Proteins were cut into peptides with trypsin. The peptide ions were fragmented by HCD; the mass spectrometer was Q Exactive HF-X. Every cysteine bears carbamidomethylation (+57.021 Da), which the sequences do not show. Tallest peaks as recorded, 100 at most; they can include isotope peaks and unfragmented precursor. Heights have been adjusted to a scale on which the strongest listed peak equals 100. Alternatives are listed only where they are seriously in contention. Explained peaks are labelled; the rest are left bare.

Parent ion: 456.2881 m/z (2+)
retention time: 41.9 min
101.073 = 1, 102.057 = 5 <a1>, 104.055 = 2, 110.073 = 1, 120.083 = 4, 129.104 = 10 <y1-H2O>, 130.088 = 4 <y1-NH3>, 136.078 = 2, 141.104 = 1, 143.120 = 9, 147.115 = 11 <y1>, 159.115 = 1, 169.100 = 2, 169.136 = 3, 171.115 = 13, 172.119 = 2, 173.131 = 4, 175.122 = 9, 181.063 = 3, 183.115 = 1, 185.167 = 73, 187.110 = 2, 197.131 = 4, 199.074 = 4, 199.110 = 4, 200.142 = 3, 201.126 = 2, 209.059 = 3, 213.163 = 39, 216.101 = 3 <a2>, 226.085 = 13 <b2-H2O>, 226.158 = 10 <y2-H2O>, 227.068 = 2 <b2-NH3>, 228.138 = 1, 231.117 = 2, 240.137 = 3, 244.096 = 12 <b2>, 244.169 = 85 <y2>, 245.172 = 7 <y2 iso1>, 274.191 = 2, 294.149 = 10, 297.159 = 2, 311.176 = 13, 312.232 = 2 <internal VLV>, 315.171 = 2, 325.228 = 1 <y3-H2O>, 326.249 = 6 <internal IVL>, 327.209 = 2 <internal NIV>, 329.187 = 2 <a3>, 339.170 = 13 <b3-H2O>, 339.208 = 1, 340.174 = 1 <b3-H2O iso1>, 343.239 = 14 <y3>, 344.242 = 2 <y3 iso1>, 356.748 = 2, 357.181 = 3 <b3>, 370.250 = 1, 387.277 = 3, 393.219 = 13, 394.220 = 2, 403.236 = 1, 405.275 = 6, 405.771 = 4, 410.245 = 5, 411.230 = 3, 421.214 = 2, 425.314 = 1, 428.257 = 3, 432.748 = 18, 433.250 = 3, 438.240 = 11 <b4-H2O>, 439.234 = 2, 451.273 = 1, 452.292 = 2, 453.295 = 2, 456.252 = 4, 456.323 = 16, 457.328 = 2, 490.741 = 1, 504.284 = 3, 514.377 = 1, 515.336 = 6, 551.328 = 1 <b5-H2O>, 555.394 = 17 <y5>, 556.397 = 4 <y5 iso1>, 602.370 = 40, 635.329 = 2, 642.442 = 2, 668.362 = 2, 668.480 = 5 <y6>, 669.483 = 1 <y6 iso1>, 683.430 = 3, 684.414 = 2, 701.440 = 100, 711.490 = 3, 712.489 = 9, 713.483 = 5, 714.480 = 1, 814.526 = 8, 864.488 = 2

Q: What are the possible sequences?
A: ENIVLVPK
Estimated confidence: very high
Other contenders: -

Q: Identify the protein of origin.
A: Quaternary amine transport ATP-binding protein (MX635_04485, A0AAW8RDE6, Carnobacterium divergens), residues 95 to 102 (shared; other genes: 1).

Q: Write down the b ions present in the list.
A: b2 and b3.

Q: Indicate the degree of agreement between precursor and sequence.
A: The mass error is +14.1 ppm, as the calculated m/z is 456.2817.